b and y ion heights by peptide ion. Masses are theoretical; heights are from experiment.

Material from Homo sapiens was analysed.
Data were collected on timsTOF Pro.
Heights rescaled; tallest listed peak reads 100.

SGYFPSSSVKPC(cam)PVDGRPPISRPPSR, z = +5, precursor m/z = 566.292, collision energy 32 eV
308.12 74 b3
456.26 71 y4
503.79 20 y9++
610.35 83 y11++
747.36 80 b14++
813.34 15 b8
845.94 70 y15++
958.52 100 y17++

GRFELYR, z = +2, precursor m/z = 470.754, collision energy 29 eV
338.18 39 y2
451.27 58 y3
490.24 100 b4
580.31 21 y4
603.32 44 b5
727.38 58 y5
766.39 37 b6

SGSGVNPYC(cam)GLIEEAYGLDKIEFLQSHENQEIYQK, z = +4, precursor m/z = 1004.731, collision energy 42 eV
289.11 84 b4
388.18 100 b5
438.23 42 y3
502.23 84 b6
594.79 96 y9++
762.34 14 b8
832.41 33 y13++
922.46 58 y7
1051.51 51 y8
1075.03 23 y17++
1160.08 30 y19++
1241.62 15 y20++
1462.72 14 y24++

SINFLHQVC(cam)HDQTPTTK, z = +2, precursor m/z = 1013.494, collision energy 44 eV
248.16 83 y2
315.17 45 b3
446.26 100 y4
462.23 45 b4
547.31 64 y5
575.32 38 b5
675.37 14 y6
712.38 53 b6
790.39 49 y7
840.44 76 b7
927.45 49 y8
939.50 16 b8
1451.67 13 y12

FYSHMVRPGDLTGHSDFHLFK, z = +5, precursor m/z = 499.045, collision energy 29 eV
294.18 61 y2
311.14 36 b2
383.17 42 b6++
398.17 23 b3
407.27 43 y3
447.23 46 y7++
515.76 100 y8++
535.23 43 b4
538.26 57 b9++
544.27 44 y9++
544.32 58 y4
595.77 59 b10++
651.34 40 y11++
691.39 46 y5
702.84 44 b12++
731.35 60 b13++
806.42 21 y6
893.45 33 y7
900.91 49 b16++
978.99 30 y17++
1030.51 39 y8
1190.54 20 b10
1404.67 32 b12

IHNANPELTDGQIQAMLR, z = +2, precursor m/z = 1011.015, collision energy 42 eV
251.15 61 b2
365.19 100 b3
419.24 73 y3
436.23 84 b4
550.27 64 b5
618.34 26 y5
647.33 12 b6
776.37 49 b7
889.45 28 b8
916.50 41 y8
1031.53 26 y9
1132.58 53 y10
1471.76 41 y13

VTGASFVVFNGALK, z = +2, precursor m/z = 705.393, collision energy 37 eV
260.20 68 y2
388.26 14 y4
502.30 73 y5
662.35 86 b7
761.42 100 b8
908.49 15 b9
1022.53 31 b10
1079.55 76 b11
1150.59 34 b12
1209.66 52 y12